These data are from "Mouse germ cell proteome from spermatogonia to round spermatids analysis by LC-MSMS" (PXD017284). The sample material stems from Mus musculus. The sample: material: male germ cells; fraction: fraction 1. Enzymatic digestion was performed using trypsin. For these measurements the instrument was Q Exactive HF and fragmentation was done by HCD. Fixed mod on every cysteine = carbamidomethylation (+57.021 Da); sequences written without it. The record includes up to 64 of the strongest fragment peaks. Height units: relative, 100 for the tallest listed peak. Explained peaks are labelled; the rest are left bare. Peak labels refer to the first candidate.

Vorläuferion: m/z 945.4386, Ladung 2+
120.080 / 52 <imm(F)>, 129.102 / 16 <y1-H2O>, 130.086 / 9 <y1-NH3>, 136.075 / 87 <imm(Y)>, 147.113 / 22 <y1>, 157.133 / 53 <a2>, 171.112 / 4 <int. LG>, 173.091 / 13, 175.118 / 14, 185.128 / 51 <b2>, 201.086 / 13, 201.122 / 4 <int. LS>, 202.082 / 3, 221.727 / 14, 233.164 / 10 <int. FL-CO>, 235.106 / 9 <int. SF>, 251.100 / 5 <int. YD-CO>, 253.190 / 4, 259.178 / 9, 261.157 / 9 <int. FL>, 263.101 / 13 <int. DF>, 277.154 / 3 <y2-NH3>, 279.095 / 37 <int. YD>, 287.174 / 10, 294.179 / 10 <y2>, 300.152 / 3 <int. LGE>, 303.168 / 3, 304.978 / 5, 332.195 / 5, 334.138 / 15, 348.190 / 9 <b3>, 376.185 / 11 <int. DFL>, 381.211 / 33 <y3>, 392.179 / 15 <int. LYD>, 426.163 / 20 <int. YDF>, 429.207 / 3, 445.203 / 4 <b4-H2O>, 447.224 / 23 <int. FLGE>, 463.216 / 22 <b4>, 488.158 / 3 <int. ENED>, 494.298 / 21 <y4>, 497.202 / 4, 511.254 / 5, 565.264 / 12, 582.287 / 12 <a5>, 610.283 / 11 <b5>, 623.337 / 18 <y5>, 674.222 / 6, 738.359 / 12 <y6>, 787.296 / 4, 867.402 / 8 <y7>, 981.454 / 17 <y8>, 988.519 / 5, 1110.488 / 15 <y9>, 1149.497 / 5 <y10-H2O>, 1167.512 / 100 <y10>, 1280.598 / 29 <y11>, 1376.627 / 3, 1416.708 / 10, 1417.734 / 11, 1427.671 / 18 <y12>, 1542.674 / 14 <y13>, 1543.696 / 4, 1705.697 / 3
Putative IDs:
* ALYDFLGENEDELSFK | firm
Share of listed intensity explained: 82% | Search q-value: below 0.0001 | Source protein: SH3 domain-containing protein 19 (Sh3d19, Q91X43) | Protein positions: 736-751 | Organism: Mus musculus | Precursor neutral mass: 1888.863 Da | Residues whose order the peaks leave open: A1-L2